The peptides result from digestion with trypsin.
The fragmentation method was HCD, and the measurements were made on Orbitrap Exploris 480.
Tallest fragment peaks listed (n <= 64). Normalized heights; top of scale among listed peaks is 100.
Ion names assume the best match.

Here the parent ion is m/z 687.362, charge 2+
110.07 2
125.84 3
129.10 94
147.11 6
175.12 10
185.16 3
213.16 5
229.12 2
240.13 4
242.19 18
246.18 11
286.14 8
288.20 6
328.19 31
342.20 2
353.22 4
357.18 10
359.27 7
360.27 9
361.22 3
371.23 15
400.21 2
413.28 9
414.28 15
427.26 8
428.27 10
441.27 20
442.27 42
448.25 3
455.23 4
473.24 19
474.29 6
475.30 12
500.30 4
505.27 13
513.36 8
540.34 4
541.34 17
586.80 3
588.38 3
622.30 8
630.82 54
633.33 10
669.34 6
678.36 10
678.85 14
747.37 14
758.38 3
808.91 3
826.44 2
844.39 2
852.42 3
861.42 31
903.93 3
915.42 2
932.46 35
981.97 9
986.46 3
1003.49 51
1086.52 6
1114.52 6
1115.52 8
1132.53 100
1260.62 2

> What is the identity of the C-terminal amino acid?
R (arginine).

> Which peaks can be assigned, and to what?
175.12 is y1 +R; 361.22 is y3 +SV; 448.25 is y4 +S; 505.27 is y5 +G; 633.33 is y6 +Q; 747.37 is y7 +N; 861.42 is y8 +N; 932.46 is y9 +A; 1003.49 is y10 +A; 1132.53 is y11 +E; 1260.62 is y12 +K; 630.82 is y12++; 242.19 is b2 +IK; 371.23 is b3 +E; 844.39 is y8-NH3; 915.42 is y9-NH3; 986.46 is y10-NH3; 1114.52 is y11-H2O; 1115.52 is y11-NH3; 622.30 is y12-NH3++; 353.22 is b3-H2O; 852.42 is b8-NH3; 455.23 is b9-NH3++; 678.36 is precursor-H2O++; 678.85 is precursor-NH3++

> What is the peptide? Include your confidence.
{"IKEAANNQGSSVR": "99%"}

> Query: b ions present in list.
b2 and b3.

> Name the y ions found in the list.
y1, y3, y4, y5, y6, y7, y8, y9, y10, y11 and y12.